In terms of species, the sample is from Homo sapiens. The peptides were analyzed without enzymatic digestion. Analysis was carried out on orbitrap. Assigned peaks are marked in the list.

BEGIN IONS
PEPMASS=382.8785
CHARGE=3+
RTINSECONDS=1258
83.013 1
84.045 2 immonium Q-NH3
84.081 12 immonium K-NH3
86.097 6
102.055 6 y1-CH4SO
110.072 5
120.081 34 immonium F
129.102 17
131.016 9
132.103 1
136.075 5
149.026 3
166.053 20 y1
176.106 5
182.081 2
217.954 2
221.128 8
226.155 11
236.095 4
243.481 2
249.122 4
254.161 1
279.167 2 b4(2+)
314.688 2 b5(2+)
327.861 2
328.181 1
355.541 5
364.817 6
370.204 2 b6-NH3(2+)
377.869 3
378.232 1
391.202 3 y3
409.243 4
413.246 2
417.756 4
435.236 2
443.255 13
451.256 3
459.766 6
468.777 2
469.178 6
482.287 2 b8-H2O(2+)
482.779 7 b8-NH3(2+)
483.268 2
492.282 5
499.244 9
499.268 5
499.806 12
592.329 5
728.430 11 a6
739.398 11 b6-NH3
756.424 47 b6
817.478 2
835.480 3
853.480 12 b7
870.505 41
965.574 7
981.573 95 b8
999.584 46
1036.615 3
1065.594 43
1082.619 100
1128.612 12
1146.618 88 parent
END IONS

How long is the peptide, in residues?
The peptide is 9 residues long.

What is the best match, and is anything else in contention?
  FPRRAQPKM(+15.99) (prob. 95%)

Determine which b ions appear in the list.
b4, b5, b6, b7 and b8.

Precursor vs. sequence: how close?
Calculated m/z: 382.8782; error: +0.8 ppm.

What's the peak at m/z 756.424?
m/z: 756.424 | Ion: b6 | Description: the first 6 residues (FPRRAQ), charge 1+